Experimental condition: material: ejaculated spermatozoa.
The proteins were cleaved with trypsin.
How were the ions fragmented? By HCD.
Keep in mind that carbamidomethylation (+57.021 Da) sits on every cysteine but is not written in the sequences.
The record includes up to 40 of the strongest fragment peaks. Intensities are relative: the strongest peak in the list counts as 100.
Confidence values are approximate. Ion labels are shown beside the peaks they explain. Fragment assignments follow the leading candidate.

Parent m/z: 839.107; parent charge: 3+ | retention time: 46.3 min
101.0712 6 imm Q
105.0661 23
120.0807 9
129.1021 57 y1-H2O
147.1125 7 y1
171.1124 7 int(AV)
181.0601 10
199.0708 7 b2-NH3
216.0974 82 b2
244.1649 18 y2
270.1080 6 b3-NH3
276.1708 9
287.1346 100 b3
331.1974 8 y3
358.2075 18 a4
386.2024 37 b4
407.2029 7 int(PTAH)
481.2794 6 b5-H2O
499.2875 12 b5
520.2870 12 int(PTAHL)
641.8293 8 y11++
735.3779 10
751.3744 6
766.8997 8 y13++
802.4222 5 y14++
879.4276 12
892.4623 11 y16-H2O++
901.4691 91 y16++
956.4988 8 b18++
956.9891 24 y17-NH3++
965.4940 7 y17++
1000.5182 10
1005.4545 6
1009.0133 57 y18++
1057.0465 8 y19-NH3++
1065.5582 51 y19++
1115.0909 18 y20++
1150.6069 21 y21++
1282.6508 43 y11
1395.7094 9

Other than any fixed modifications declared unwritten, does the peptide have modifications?
No.

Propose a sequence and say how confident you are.
SQAVLSQPTAHLPQERPASWSPK (confidence 99%)